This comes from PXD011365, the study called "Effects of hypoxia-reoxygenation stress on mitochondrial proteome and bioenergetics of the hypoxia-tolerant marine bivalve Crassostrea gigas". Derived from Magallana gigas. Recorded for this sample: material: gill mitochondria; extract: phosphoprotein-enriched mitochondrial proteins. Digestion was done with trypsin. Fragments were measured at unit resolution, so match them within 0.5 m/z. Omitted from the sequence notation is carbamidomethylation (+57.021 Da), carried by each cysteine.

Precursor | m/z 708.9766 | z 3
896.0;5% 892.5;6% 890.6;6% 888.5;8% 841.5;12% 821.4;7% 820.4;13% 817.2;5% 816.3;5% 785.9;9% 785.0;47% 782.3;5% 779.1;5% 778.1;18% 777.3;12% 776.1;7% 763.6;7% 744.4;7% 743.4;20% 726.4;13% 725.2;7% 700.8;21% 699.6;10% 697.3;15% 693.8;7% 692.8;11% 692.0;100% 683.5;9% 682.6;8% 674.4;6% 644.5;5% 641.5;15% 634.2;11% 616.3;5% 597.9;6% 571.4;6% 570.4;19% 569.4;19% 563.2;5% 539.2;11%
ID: DNLTLWTSDMQGEDSEQR, probability 90%
Molecular formula: C86H133N25O36S; Monoisotopic mass: 2123.9066 Da; Intensity explained: 52%; Bond coverage: 7 of 17; Precursor neutral mass: 2123.908 Da
Peaks accounted for: y12++ at 692.0; y13++ at 785.0; b6 at 743.4; y11++ at 641.5; y7 at 820.4; b6-NH3 at 726.4; y14++ at 841.5; b5-H2O at 539.2; y5 at 634.2; b6 iso1 at 744.4; y7 iso1 at 821.4; y10++ at 597.9; y5-H2O at 616.3